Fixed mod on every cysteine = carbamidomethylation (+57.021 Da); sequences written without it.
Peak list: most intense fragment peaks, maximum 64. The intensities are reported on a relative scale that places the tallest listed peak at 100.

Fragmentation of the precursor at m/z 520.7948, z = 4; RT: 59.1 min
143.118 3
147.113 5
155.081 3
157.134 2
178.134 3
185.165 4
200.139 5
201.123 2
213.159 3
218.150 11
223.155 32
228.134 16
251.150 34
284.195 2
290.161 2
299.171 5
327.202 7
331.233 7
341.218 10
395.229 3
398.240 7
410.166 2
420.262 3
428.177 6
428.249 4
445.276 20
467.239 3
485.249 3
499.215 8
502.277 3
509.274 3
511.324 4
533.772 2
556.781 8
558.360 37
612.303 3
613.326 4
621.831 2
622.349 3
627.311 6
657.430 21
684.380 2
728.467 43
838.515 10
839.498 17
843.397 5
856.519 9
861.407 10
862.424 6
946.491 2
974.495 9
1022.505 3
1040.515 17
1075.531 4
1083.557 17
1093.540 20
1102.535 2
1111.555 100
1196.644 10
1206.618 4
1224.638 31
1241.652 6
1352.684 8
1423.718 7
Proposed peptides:
1. HISFKPGSGEAIQAVINIAK (confident, 99%)
Modified residues: none | Matched intensity: 83% | Bond coverage: 12 of 19 | Order taken from the database: H1-I2, S3-F4, K5-E10
Assignments:
143.118 3 none
147.113 5 y1
155.081 3 int(PG)
157.134 2 none
178.134 3 none
185.165 4 int(VI-CO)
200.139 5 y2-H2O
201.123 2 y2-NH3
213.159 3 int(VI)
218.150 11 y2
223.155 32 a2
228.134 16 int(IN)
251.150 34 b2
284.195 2 int(AVI)
290.161 2 none
299.171 5 int(QAV)
327.202 7 int(VIN)
331.233 7 y3
341.218 10 int(INI)
395.229 3 none
398.240 7 int(AVIN)
410.166 2 none
420.262 3 none
428.177 6 int(PGSGE)
428.249 4 y4-NH3
445.276 20 y4
467.239 3 b4-H2O
485.249 3 b4
499.215 8 int(PGSGEA)
502.277 3 none
509.274 3 none
511.324 4 none
533.772 2 none
556.781 8 none
558.360 37 y5
612.303 3 none
613.326 4 none
621.831 2 none
622.349 3 none
627.311 6 none
657.430 21 y6
684.380 2 none
728.467 43 y7
838.515 10 none
839.498 17 y8-NH3
843.397 5 none
856.519 9 y8
861.407 10 none
862.424 6 none
946.491 2 none
974.495 9 none
1022.505 3 b10-H2O
1040.515 17 b10
1075.531 4 none
1083.557 17 a11
1093.540 20 b11-H2O
1102.535 2 none
1111.555 100 b11
1196.644 10 a12
1206.618 4 b12-H2O
1224.638 31 b12
1241.652 6 none
1352.684 8 b13
1423.718 7 b14

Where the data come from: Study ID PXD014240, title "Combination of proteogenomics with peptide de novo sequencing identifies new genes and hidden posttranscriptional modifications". The biological material was derived from Sordaria macrospora. Experimental condition: strain: R19027 (wild type); genotype: wild type; genome: PRJNA391581; material: mycelium; time: 7 days; medium: BMM liquid medium; method: trypsin digestion, pH 8. Peptides were generated by digestion with trypsin.